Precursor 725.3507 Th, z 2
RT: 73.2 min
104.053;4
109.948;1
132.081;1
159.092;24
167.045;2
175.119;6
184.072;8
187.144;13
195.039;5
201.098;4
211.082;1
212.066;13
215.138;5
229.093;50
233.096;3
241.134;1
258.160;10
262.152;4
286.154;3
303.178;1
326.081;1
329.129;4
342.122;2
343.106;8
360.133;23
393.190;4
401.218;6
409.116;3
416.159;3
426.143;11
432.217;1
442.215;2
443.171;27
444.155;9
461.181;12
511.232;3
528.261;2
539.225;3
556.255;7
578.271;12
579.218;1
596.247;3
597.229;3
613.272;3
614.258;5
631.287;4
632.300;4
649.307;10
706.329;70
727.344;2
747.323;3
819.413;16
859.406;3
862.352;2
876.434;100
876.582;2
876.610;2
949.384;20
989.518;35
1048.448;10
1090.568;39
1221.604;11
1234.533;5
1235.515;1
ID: NNMTIGIGAGQMSR
Probability correct: 99%
Mods: none; Chemical formula: C57H100N20O20S2; Explained intensity: 74%; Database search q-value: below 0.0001; Protein match: Bifunctional purine biosynthesis protein PurH (purH, Q8X611)
Ions assigned: 876.434 [y9], 706.329 [y7], 229.093 [b2], 1090.568 [y11], 989.518 [y10], 443.171 [b4-H2O], 360.133 [b3], 819.413 [y8], 212.066 [b2-NH3], 461.181 [b4], 578.271 [y5], 1221.604 [y12], 649.307 [y6], 444.155 [b4-NH3], 343.106 [b3-NH3], 556.255 [b5-H2O], 175.119 [y1], 614.258 [b6-NH3], 201.098 [a2], 262.152 [y2], 393.190 [y3], 104.053 [imm(M)], 631.287 [b6], 613.272 [b6-H2O], 233.096 [MT internal], 859.406 [y9-NH3], 727.344 [b7-NH3], 342.122 [b3-H2O], 211.082 [b2-H2O]
Probable second peptide in the scan: TLWVSDDAEEQR/2 at m/z 724.84, with 215.138 [b2], 303.178 [y2], 401.218 [b3], 432.217 [y3], 632.300 [y5], 747.323 [y6], 862.352 [y7], 949.384 [y8], 1048.448 [y9], 1234.533 [y10]

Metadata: The study covers Escherichia coli and Bacillus subtilis subsp. subtilis 6051-HGW. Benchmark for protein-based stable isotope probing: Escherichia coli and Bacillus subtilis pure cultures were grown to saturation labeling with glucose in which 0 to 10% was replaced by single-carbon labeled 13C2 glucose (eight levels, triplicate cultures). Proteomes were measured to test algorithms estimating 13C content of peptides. The sample: strain: K12; material: cells; medium: M9 minimal medium with glucose; treatment: glucose-2-13C labeling; dose: 0% 13C2 glucose (natural abundance). Proteolysis was carried out with trypsin. Instrument used: Q Exactive Plus. Fragmentation used: HCD.